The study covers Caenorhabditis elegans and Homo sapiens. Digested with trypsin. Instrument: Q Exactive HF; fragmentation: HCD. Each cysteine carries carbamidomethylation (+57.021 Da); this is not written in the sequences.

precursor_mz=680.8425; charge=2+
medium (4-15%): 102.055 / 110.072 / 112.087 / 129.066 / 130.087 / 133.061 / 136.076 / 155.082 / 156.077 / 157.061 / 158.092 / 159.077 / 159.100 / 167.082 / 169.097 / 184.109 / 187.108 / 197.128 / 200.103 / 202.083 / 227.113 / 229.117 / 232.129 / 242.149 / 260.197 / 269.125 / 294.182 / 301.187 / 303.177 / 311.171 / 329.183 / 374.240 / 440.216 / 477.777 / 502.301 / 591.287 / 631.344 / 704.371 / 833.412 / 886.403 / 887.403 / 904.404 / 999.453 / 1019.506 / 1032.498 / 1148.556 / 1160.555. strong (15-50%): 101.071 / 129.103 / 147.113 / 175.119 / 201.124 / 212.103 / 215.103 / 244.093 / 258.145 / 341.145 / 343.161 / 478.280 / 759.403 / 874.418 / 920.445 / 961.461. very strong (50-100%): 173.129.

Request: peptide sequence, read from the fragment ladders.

At charge 2+, a precursor m/z of 680.8425 gives a neutral mass of 1359.670 Da.

y ions, from the C-terminus, starting at water plus a proton (19.018):
y1 147.113: +128.095 = K
y2 260.197: +113.084 = L/I
y3 374.240: +114.043 = N
y4 502.301: +128.061 = Q
y5 631.344: +129.043 = E
y? 759.403: +128.059 = a mass that would fit Q, or A + G
y? 874.418: +115.015 = D
y? 961.461: +87.043 = S
y? 1032.498: +71.037 = A
y? 1160.555: +128.057 = a mass that would fit Q, or A + G
Interval from the last y ion to the full peptide (MH+): 200.12 = a mass that would fit L/I + S, or T + V

b series from the N-terminal end, starting value H+ (1.007):
b2 201.124: +200.117 = a mass that would fit L/I + S, or T + V
b3 258.145: +57.021 = G
b4 329.183: +71.038 = A

Putting the steps together: [200.117]GAASD[128.059]EQNLK. This is not a full sequence. Read L as L or I.

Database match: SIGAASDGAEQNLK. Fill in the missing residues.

SI weighs 200.116, for the gap of 200.117.
GA weighs 128.059, for the gap of 128.059.
Whole peptide: calculated 1359.663 Da, measured 1359.670.

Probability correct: 0.99
Peak assignments: y1 +K = 147.113; y2 +L = 260.197; y3 +N = 374.240; y4 +Q = 502.301; y5 +E = 631.344; y7 +GA = 759.403; y8 +D = 874.418; y9 +S = 961.461; y10 +A = 1032.498; y12 +GA = 1160.555; b2 +SI = 201.124; b3 +G = 258.145; b4 +A = 329.183; y1-18 = 129.103; y1-17 = 130.087; b4-18 = 311.171; a2 = 173.129; a4 = 301.187; internal GAA = 200.103; internal IGA = 242.149; internal DGA = 244.093; imm. Q = 101.071; imm. E = 102.055